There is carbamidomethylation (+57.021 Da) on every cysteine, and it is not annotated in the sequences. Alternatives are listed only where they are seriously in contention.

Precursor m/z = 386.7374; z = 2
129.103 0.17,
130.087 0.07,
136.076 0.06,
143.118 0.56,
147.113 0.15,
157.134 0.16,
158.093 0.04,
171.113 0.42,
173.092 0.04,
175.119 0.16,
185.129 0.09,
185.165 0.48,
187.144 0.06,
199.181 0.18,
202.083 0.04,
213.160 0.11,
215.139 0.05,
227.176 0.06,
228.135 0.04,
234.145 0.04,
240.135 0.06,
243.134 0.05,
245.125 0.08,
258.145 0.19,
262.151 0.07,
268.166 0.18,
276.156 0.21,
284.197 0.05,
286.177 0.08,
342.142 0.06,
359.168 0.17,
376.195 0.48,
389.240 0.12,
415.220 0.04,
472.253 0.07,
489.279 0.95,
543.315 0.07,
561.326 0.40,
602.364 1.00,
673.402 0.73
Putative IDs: {"VAIINSR": "confident"}
Modified residues: none | Calculated mass: 771.4603 Da | Mass error: -0.1 ppm | Intensity explained: 66% | Measured neutral mass: 771.460 Da | Residues the ladder does not order: none
Marked peaks:
- 143.118: a2
- 157.134: int AI-28
- 158.093: y1-17
- 171.113: b2
- 175.119: y1
- 185.129: int AI
- 199.181: int II-28
- 202.083: int NS
- 227.176: int II
- 228.135: int IN
- 245.125: y2-17
- 262.151: y2
- 284.197: b3
- 359.168: y3-17
- 376.195: y3
- 472.253: y4-17
- 489.279: y4
- 602.364: y5
- 673.402: y6

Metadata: The study's record names Sulfurospirillum multivorans and Sulfurospirillum cavolei NBRC 109482. Experimental condition: material: cells; extract: crude extract, short SDS gel cleanup. The enzyme used for digestion was trypsin. MS/MS on Orbitrap Fusion, fragmentation by HCD.